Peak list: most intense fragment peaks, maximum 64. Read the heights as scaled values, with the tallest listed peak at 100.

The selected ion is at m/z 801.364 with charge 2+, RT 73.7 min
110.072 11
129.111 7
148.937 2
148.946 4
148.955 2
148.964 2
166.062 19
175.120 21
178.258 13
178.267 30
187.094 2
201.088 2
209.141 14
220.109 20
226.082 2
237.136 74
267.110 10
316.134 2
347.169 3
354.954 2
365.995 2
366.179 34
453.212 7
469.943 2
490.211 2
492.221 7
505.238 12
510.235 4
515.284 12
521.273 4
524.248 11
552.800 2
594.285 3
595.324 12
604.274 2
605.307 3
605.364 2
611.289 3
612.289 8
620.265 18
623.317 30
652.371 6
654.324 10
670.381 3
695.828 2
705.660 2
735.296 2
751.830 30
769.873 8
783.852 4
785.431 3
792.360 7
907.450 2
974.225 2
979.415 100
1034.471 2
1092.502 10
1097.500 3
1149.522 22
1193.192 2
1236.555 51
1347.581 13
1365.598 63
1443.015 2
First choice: VHESGLPFDDASGDR
Match confidence: very high
Alternatives: none in contention
Modified residues: none
Calculated mass: 1600.7118 Da
Explained intensity: 73%
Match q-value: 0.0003
Protein match: Probable uracil-DNA glycosylase protein (RHE_CH02439, Q2K7H0)
Taxon: Rhizobium etli
Observed mass: 1600.713 Da
Interpreted peaks: 110.072 is Imm-H; 175.120 is y1; 209.141 is a2; 237.136 is b2; 267.110 is int. HE; 347.169 is y3; 366.179 is b3; 453.212 is b4; 490.211 is y9++; 492.221 is b5-H2O; 505.238 is y5; 510.235 is b5; 595.324 is a6; 605.307 is b6-H2O; 620.265 is y6; 623.317 is b6; 735.296 is y7; 751.830 is y14++; 792.360 is p-H2O++; 979.415 is y9; 1092.502 is y10; 1097.500 is b10; 1149.522 is y11; 1236.555 is y12; 1347.581 is y13-H2O; 1365.598 is y13

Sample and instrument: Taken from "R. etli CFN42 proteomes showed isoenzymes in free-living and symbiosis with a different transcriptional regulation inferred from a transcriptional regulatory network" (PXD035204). Sample species: Rhizobium etli CFN 42. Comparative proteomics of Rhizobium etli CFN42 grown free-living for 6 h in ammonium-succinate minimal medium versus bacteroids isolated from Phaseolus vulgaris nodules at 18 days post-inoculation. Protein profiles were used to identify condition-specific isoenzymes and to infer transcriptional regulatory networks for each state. Sample conditions: strain: CFN42; material: bacteroids from root nodules; setting: symbiosis with Phaseolus vulgaris; time: 18 days post-inoculation. The protein sample was treated with trypsin for digestion. Recorded with HCD fragmentation (instrument: LTQ).